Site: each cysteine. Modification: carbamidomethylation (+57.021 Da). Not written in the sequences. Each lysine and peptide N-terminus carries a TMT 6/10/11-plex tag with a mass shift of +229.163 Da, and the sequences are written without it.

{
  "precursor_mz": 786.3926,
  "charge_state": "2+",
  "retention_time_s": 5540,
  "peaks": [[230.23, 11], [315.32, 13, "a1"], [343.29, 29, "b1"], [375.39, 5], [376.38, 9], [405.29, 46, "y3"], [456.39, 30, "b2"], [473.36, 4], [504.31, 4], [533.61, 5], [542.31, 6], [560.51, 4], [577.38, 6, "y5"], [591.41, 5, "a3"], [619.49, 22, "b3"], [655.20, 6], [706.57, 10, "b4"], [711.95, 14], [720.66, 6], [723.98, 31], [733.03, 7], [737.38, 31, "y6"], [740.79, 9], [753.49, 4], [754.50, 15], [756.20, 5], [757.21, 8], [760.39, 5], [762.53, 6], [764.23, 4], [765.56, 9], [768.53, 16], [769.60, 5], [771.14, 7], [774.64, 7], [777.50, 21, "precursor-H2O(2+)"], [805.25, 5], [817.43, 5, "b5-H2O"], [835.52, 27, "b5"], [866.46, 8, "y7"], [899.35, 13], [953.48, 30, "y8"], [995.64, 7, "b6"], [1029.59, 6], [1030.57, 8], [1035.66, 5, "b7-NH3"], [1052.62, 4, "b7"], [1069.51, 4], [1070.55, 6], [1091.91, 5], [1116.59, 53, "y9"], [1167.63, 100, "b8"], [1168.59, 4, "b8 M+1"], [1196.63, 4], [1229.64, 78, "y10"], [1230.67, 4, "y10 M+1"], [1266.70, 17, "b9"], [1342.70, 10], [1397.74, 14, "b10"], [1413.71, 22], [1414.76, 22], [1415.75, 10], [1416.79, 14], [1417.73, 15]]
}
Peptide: ILYSQ[Deamidated]CGDVMR [high]
PTMs: deamidation on Q5
Monoisotopic mass: 1570.7686 Da
Intensity explained: 61%
Precursor neutral mass: 1570.771 Da
Residues the ladder does not order: none

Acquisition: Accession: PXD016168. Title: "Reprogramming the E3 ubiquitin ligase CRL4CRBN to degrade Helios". The origin of the sample is Homo sapiens. Recorded for this sample: run type: fraction series; strain: Jurkat; material: cells; health: T-cell acute lymphoblastic leukemia cell line; time: 4 hours; tmt channels: vehicle (DMSO) x3, ALV1 1 µM, ALV2 1 µM; fraction: 21. The sample was digested using trypsin. The fragmentation method was CID, and the measurements were made on Orbitrap Fusion Lumos. Fragments were measured at unit resolution, so match them within 0.5 m/z.